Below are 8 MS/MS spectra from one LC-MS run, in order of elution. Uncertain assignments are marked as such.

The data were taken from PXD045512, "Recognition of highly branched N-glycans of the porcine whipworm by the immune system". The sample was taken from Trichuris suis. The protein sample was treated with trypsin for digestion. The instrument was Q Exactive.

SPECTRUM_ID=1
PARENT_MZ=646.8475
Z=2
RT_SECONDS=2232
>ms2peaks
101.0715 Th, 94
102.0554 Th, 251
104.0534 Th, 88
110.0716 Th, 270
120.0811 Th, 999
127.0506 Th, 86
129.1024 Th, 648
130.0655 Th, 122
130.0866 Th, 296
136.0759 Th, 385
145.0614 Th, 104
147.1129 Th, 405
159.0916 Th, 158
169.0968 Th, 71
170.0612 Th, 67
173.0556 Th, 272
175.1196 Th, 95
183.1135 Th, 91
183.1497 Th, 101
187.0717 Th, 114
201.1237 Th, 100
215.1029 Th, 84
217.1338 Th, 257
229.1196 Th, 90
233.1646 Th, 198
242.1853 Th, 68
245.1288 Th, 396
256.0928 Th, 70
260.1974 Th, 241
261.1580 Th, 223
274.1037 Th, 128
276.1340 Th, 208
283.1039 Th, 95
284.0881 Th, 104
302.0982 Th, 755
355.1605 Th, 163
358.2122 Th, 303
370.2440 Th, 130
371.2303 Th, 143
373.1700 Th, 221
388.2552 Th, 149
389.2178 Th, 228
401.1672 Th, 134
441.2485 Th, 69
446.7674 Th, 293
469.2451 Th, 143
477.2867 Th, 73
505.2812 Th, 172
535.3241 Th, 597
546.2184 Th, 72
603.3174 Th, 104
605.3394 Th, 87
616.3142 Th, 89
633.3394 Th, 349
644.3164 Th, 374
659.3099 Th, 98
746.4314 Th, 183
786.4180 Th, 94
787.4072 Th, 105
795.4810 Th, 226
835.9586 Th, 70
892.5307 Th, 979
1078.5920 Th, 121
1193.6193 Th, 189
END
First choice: VN[Deamidated]GEPFIFQIK
Confidence: 99%
Not ruled out: none in contention
Elemental formula: C62H93N13O17; Explained intensity: 60%; Bonds covered: 8 of 10
Peak identities: 147.1129: y1+, 260.1974: y2+, 388.2552: y3+, 535.3241: y4+, 795.4810: y6+, 892.5307: y7+, 446.7674: y7++, 1078.5920: y9+, 1193.6193: y10+, 215.1029: b2+, 401.1672: b4+, 129.1024: y1-H2O+, 130.0866: y1-NH3+, 242.1853: y2-H2O+, 370.2440: y3-H2O+, 371.2303: y3-NH3+, 373.1700: a4+, 284.0881: internal N[Deamidated]GE-H2O, 302.0982: internal N[Deamidated]GE, 358.2122: internal PFI, 389.2178: internal IFQ, 505.2812: internal PFIF, 633.3394: internal PFIFQ, 101.0715: imm(Q), 102.0554: imm(E), 120.0811: imm(F)

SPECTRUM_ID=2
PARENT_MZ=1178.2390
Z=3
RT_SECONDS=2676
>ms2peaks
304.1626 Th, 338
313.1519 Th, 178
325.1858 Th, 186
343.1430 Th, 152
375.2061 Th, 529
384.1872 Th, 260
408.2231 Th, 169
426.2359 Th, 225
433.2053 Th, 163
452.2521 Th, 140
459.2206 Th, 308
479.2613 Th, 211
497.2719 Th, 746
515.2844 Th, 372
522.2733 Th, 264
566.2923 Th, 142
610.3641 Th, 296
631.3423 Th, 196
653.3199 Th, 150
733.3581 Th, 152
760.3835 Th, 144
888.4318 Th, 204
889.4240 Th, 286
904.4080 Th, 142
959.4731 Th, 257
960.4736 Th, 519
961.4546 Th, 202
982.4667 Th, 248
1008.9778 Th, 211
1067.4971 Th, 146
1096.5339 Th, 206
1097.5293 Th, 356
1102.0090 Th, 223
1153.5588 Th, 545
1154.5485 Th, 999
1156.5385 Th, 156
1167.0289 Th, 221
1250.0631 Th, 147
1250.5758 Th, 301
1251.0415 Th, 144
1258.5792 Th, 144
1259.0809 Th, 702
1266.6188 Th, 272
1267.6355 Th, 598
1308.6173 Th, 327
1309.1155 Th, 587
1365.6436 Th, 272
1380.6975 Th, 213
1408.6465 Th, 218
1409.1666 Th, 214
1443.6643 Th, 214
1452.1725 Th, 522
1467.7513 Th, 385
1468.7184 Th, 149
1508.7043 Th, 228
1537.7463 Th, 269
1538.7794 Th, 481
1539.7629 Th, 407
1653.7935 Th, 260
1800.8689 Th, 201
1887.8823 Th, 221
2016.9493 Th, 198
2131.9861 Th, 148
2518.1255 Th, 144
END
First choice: ATGATLISSLVGQEADESFDASLLGHAEEVVQ[Deamidated]ER via the M+2 peak
Confidence: 90%
Not ruled out: none in contention
Elemental formula: C150H240N40O58; Explained intensity: 61%; Bonds covered: 23 of 33
Peak identities: 304.1626: y2+, 433.2053: y3+, 631.3423: y5+, 760.3835: y6+, 889.4240: y7+, 960.4736: y8+, 1097.5293: y9+, 1154.5485: y10+, 1267.6355: y11+, 1380.6975: y12+, 1467.7513: y13+, 1538.7794: y14+, 1653.7935: y15+, 1800.8689: y16+, 1887.8823: y17+, 2016.9493: y18+, 1008.9778: y18++, 2131.9861: y19+, 1102.0090: y20++, 1259.0809: y23++, 1308.6173: y24++, 1408.6465: y26++, 1452.1725: y27++, 1508.7043: y28++, 515.2844: b6+, 1250.0631: y23-H2O++, 1250.5758: y23-NH3++, 1443.6643: y27-NH3++, 384.1872: b5-H2O+, 497.2719: b6-H2O+, 610.3641: b7-H2O+, 1309.1155: y24++ isotope

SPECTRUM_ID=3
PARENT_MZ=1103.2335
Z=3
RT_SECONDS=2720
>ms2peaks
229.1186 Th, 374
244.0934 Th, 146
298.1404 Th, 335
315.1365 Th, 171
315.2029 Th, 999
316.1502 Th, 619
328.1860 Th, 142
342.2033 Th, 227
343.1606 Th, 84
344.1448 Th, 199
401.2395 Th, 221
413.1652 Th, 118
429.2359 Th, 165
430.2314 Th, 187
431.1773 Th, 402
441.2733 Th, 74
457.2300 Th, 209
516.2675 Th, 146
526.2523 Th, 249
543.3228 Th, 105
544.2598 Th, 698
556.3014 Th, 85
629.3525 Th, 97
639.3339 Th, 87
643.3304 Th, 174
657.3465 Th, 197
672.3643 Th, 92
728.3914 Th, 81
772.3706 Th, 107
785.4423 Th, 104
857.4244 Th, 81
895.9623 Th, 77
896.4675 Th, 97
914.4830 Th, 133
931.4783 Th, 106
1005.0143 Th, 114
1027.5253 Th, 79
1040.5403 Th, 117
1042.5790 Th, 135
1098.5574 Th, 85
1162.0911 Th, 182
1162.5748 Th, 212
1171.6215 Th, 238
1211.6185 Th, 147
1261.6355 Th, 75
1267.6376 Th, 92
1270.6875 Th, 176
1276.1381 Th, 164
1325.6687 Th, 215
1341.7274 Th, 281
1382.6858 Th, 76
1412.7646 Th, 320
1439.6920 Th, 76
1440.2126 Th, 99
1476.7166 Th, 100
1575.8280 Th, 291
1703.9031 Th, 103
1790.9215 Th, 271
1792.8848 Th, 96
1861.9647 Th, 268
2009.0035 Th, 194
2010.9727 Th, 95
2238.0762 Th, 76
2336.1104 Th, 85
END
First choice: LSDIDIVEVNEAFASQYAAVEKELELDPAK via the M+1 peak
Confidence: 99%
Not ruled out: none in contention
Elemental formula: C147H232N34O52; Explained intensity: 85%; Bonds covered: 25 of 29; Protein's organism: Trichuris suis
Peak identities: 315.2029: y3+, 430.2314: y4+, 543.3228: y5+, 672.3643: y6+, 785.4423: y7+, 914.4830: y8+, 1042.5790: y9+, 1171.6215: y10+, 1270.6875: y11+, 1341.7274: y12+, 1412.7646: y13+, 1575.8280: y14+, 1703.9031: y15+, 1790.9215: y16+, 895.9623: y16++, 1861.9647: y17+, 931.4783: y17++, 2009.0035: y18+, 1005.0143: y18++, 1040.5403: y19++, 1162.0911: y21++, 1211.6185: y22++, 1276.1381: y23++, 1325.6687: y24++, 316.1502: b3+, 429.2359: b4+, 544.2598: b5+, 657.3465: b6+, 1098.5574: b10+, 1261.6355: b23++, 1382.6858: b25++, 896.4675: y8-H2O+, 1267.6376: y23-NH3++, 298.1404: b3-H2O+, 526.2523: b5-H2O+, 639.3339: b6-H2O+, 401.2395: a4+, 516.2675: a5+, 629.3525: a6+, 229.1186: internal DI, 244.0934: internal NE, 328.1860: internal DIV, 342.2033: internal IDI, 343.1606: internal EVN, 344.1448: internal DID, 431.1773: internal SDID, 441.2733: internal IDIV, 457.2300: internal DIDI

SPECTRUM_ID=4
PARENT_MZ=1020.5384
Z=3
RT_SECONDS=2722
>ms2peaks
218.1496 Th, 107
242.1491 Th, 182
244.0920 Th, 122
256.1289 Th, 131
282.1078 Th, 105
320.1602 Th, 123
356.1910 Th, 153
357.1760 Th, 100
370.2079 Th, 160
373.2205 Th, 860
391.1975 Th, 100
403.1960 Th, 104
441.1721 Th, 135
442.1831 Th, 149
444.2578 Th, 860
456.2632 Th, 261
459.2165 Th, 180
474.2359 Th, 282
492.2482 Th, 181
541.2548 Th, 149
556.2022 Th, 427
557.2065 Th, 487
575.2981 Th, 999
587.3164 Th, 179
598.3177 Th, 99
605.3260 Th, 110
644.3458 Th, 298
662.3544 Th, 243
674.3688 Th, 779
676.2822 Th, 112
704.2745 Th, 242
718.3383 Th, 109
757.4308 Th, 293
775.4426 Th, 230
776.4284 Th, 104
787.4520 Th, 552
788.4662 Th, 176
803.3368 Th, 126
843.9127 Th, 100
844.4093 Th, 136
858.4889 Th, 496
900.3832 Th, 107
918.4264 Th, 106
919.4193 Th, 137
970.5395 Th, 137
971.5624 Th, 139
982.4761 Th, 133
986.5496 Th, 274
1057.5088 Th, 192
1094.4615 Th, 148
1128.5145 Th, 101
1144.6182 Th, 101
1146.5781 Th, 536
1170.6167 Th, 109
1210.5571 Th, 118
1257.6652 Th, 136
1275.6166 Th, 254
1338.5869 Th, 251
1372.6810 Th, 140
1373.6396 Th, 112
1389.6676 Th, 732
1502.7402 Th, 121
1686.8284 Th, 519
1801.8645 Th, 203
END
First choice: TATFAIGILQQIDPSINEC[Carbamidomethyl]QALVMAPTR via the M+1 peak
Confidence: 85%
Not ruled out: none in contention
Elemental formula: C133H220N36O42S2; Explained intensity: 67%; Bonds covered: 17 of 27
Peak identities: 373.2205: y3+, 444.2578: y4+, 575.2981: y5+, 674.3688: y6+, 787.4520: y7+, 858.4889: y8+, 986.5496: y9+, 1146.5781: y10+, 1275.6166: y11+, 1389.6676: y12+, 1502.7402: y13+, 1686.8284: y15+, 843.9127: y15++, 1801.8645: y16+, 492.2482: b5+, 605.3260: b6+, 662.3544: b7+, 775.4426: b8+, 356.1910: y3-NH3+, 256.1289: b3-H2O+, 403.1960: b4-H2O+, 474.2359: b5-H2O+, 587.3164: b6-H2O+, 644.3458: b7-H2O+, 757.4308: b8-H2O+, 242.1491: internal LQ, 244.0920: internal NE, 320.1602: internal ATF, 357.1760: internal QID, 370.2079: internal LQQ, 391.1975: internal ATFA, 844.4093: y15++ isotope

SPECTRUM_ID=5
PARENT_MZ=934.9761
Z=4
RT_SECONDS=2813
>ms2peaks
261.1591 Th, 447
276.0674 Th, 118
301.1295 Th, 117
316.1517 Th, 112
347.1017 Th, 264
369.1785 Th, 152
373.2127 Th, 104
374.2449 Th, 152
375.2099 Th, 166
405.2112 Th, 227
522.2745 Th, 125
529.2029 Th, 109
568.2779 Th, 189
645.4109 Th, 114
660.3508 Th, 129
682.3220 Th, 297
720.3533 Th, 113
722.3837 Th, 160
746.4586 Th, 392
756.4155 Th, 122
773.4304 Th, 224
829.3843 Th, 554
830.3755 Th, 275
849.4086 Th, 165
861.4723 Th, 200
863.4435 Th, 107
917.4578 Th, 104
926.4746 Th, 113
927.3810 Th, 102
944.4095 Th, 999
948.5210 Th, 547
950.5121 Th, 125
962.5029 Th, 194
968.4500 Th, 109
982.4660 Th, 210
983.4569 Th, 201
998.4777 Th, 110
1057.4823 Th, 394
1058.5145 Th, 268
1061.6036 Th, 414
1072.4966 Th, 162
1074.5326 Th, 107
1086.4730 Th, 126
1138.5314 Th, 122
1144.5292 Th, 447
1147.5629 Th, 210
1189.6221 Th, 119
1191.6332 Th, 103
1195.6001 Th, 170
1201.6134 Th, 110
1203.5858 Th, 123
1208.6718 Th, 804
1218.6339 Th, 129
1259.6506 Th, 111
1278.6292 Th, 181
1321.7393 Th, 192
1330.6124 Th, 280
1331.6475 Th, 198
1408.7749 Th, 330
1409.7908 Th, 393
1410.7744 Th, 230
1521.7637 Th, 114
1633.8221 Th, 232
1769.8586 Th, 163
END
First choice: IFLWNVSTGEALIEISGHPDLIWSIDFNYNGSK via the M+1 peak
Confidence: 90%
Not ruled out: none in contention
Elemental formula: C174H255N41O51; Explained intensity: 35%; Bonds covered: 13 of 32
Peak identities: 405.2112: y4+, 568.2779: y5+, 682.3220: y6+, 829.3843: y7+, 944.4095: y8+, 1057.4823: y9+, 1144.5292: y10+, 1330.6124: y11+, 1259.6506: y22++, 261.1591: b2+, 374.2449: b3+, 773.4304: b6+, 1147.5629: b10+, 1218.6339: b11+, 927.3810: y8-NH3+, 756.4155: b6-NH3+, 316.1517: internal SID

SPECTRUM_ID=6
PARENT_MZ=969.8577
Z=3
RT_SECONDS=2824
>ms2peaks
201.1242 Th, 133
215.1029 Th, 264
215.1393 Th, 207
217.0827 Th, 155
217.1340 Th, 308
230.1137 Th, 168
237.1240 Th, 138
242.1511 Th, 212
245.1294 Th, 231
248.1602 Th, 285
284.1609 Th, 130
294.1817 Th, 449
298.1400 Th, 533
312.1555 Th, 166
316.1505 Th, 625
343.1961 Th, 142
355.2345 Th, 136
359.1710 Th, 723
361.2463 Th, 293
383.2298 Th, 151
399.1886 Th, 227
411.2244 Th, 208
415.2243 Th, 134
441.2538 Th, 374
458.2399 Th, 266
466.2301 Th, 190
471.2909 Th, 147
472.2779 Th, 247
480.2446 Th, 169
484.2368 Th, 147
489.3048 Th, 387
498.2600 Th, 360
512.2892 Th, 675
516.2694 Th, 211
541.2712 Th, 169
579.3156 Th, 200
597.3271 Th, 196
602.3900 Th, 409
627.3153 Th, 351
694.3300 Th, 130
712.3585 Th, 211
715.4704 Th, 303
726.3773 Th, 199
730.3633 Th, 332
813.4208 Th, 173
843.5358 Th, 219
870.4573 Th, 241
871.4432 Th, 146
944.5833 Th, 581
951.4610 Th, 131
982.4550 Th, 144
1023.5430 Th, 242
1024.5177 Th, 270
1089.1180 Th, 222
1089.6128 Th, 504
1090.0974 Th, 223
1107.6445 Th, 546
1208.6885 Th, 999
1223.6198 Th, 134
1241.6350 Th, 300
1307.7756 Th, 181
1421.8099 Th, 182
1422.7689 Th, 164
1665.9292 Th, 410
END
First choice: VDTLSVDPPVFAPFNVTYTQLLQLTK via the M+1 peak
Confidence: 99%
Not ruled out: none in contention
Elemental formula: C136H212N30O40; Explained intensity: 80%; Bonds covered: 17 of 25
Peak identities: 248.1602: y2+, 361.2463: y3+, 489.3048: y4+, 602.3900: y5+, 715.4704: y6+, 843.5358: y7+, 944.5833: y8+, 1107.6445: y9+, 1208.6885: y10+, 1307.7756: y11+, 1421.8099: y12+, 1665.9292: y14+, 1089.1180: y19++, 215.1029: b2+, 316.1505: b3+, 516.2694: b5+, 730.3633: b7+, 1023.5430: b10+, 1241.6350: b12+, 471.2909: y4-H2O+, 472.2779: y4-NH3+, 298.1400: b3-H2O+, 411.2244: b4-H2O+, 498.2600: b5-H2O+, 597.3271: b6-H2O+, 712.3585: b7-H2O+, 1223.6198: b12-H2O+, 201.1242: internal LS, 215.1393: internal TL, 217.0827: internal DT, 217.1340: internal PF-CO, 230.1137: internal TQ, 242.1511: internal QL, 245.1294: internal PF, 294.1817: internal PPV, 312.1555: internal VDP, 343.1961: internal TQL, 355.2345: internal QLL, 359.1710: internal PFN, 399.1886: internal SVDP, 441.2538: internal PPVF, 458.2399: internal PFNV, 512.2892: internal PPVFA, 1089.6128: y19++ isotope

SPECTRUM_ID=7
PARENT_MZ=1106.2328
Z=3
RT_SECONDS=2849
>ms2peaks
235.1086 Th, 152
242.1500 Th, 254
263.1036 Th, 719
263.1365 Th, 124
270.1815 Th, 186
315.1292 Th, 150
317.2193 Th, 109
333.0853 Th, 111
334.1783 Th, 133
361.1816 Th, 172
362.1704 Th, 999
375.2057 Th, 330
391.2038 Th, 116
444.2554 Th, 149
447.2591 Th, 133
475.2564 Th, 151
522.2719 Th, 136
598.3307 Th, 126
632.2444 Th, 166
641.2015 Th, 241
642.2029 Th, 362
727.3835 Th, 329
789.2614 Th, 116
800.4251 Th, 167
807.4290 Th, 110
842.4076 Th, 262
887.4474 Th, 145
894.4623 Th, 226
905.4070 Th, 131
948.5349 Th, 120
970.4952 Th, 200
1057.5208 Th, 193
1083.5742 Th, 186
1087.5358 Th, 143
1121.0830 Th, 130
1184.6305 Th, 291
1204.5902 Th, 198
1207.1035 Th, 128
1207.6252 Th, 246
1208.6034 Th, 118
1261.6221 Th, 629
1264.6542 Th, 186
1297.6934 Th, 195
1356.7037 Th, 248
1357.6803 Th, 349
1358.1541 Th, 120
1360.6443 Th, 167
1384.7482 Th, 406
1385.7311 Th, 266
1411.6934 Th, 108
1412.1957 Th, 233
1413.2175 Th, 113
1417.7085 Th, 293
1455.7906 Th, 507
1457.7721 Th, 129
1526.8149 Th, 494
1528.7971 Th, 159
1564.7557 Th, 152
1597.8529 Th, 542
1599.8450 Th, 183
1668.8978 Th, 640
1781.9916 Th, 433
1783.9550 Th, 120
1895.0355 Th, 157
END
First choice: FDVIQGELGDC[Carbamidomethyl]WLLAAAASLTLKDELFYR via the M+2 peak
Confidence: 98%
Not ruled out: none in contention
Elemental formula: C152H232N36O45S; Explained intensity: 55%; Bonds covered: 20 of 28
Peak identities: 598.3307: y4+, 727.3835: y5+, 842.4076: y6+, 970.4952: y7+, 1083.5742: y8+, 1184.6305: y9+, 1297.6934: y10+, 1384.7482: y11+, 1455.7906: y12+, 1526.8149: y13+, 1597.8529: y14+, 1668.8978: y15+, 1781.9916: y16+, 1895.0355: y17+, 1121.0830: y19++, 1207.1035: y21++, 1356.7037: y24++, 263.1036: b2+, 362.1704: b3+, 475.2564: b4+, 1411.6934: y25-H2O++, 1412.1957: y25-NH3++, 235.1086: a2+, 334.1783: a3+, 447.2591: a4+, 242.1500: internal IQ, 315.1292: internal QGE, 333.0853: internal GDC[Carbamidomethyl]

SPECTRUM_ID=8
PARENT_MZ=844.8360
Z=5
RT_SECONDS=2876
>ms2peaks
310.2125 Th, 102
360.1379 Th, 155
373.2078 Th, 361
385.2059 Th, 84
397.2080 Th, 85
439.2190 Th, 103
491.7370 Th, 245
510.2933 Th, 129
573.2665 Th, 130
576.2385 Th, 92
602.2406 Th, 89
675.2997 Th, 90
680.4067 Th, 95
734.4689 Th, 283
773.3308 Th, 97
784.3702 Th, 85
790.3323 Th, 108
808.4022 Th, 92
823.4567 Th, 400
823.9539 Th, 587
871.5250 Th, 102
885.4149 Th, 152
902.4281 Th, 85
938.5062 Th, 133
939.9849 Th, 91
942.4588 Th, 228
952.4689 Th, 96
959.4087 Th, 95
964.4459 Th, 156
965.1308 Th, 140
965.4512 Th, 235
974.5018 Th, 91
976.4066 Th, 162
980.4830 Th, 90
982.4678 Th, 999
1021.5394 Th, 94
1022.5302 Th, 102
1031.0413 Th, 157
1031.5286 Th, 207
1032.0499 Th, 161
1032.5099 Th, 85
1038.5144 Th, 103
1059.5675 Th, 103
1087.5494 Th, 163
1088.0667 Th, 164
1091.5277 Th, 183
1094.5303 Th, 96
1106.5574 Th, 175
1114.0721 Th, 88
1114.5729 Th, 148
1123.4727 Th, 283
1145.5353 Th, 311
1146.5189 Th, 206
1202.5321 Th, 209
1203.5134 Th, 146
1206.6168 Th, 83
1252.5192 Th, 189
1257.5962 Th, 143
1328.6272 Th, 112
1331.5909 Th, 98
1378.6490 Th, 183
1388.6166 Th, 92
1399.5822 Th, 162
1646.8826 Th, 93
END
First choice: TQDQETGDGTTSVIILAAEILN[Deamidated]ATEPFLTQGMHPVHIIR via the M+2 peak
Confidence: 30%
Not ruled out: TQDQETGDGTTSVIILAAEILNATEPFLTQ[Deamidated]GMHPVHIIR via the M+2 peak (confidence 20%); TQDQETGDGTTSVIILAAEILNATEPFLTQGMHPVHIIR via the M+3 peak (confidence 10%)
Peak identities for the leading candidate: 734.4689: y6+, 871.5250: y7+, 1059.5675: y9+, 823.4567: y14++, 938.5062: y16++, 1031.5286: y18++, 1088.0667: y19++, 602.2406: b5+, 1022.5302: y18-H2O++, 823.9539: y14++ isotope